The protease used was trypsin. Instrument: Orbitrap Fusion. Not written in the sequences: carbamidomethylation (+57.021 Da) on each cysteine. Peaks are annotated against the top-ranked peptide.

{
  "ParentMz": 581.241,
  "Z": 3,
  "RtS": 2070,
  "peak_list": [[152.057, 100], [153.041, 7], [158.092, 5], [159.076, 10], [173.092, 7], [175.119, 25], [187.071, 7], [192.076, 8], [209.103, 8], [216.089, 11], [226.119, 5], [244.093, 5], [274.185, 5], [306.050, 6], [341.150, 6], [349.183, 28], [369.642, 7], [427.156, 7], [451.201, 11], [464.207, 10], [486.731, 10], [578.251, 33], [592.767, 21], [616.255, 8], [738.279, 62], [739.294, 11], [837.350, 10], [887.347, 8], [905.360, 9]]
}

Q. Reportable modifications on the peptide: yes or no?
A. No, none to report.

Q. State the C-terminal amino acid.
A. It is arginine (R).

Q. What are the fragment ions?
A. y1-NH3 158.092, a2 159.076, y1 175.119, b2 187.071, y3 349.183, y6²⁺ 369.642, y4 464.207, y5 578.251, y6 738.279, y7 837.350, b8-H2O 887.347, b8 905.360

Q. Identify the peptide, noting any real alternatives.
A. GETTHYDTVCNDSSR
Confidence in the match: almost certain
Runners-up: none

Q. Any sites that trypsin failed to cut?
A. No missed cleavages.

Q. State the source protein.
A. 6,7-dimethyl-8-ribityllumazine synthase (ribH-2, Q5LSK5, Ruegeria pomeroyi), residues 87 to 101.

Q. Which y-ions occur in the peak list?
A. y1, y3, y4, y5, y6 and y7.